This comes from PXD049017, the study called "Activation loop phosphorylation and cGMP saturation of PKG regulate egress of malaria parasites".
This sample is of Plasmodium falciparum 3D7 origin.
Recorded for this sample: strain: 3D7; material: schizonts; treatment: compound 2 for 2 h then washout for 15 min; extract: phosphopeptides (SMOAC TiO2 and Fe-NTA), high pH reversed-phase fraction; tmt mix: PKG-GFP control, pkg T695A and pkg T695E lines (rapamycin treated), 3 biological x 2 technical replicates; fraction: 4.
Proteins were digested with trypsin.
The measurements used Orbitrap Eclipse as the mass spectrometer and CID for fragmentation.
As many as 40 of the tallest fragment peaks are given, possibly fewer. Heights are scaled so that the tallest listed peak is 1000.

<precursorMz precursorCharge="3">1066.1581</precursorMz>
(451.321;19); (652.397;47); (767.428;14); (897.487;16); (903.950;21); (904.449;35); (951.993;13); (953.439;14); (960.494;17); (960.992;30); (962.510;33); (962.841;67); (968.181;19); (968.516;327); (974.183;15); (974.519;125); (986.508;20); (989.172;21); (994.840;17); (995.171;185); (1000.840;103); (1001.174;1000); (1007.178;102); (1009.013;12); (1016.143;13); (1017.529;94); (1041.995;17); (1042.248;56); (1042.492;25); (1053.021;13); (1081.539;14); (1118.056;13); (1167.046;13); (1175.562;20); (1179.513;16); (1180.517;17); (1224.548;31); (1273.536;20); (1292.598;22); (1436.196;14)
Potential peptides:
- [TMTpro]-NNNHLS[Phospho]DIS[Phospho]QNS[Phospho]K[TMTpro]EDSNK[TMTpro], 85%
- something else, 15%
Modifications: a TMTpro tag on the N-terminus, phosphorylation on S6, phosphorylation on S9, phosphorylation on S12, a TMTpro tag on K13 and a TMTpro tag on K18; Chemical formula: C104[13C]21H208N31[15N]6O53P3; Calculated mass: 3195.4458 Da; Mass error: +2.1 ppm; Matched intensity: 10%; Source protein: Heat shock protein 86 family protein (PF3D7_0708500, Q8IC04); Position in protein: 711-728; Precursor neutral mass: 3195.452 Da; Order not fixed by the main ion series: N1-L5, S6-D7, S9-E14, S16-N17
Fragment ions: 451.321 (y1) | 652.397 (y3) | 767.428 (y4) | 897.487 (b5) | 903.950 (y10-98^2) | 904.449 (y10-98^2 isotope) | 960.494 (y11-98^2) | 960.992 (y11-98^2 isotope) | 1081.539 (b7-98) | 1179.513 (b7) | 1180.517 (b7 isotope) | 1292.598 (b8)